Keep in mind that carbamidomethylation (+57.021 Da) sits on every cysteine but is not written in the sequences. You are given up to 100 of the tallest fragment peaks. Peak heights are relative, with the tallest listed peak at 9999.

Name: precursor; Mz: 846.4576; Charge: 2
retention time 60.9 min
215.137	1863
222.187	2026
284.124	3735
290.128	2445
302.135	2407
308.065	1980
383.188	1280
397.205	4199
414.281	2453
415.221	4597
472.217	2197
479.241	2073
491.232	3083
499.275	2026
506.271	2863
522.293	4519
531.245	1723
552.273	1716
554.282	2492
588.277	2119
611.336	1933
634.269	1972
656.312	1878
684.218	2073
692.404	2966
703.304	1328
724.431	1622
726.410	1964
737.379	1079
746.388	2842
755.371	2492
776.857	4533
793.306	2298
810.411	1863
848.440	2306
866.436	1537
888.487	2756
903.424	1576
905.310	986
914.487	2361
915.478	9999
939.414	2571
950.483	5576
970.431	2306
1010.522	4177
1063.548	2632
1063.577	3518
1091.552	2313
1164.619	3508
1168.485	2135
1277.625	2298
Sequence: DVSLLTIEEGIFEVK
Certainty: confident, 99%
Elemental formula: C77H126N16O26; Calculated mass: 1690.9029 Da; Error: -1.3 ppm; Share of listed intensity explained: 29%; Observed mass: 1690.901 Da
Fragment ions: y4 = 522.293, y6 = 692.404, y8 = 950.483, y9 = 1063.577, y10 = 1164.619, b3 = 302.135, b4 = 415.221, b3-H2O = 284.124, b4-H2O = 397.205, b6-H2O = 611.336, b7-H2O = 724.431

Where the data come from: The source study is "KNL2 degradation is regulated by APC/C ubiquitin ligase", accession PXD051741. The sample derives from Arabidopsis thaliana. The digestion used trypsin. The experiment used maXis as its mass spectrometer.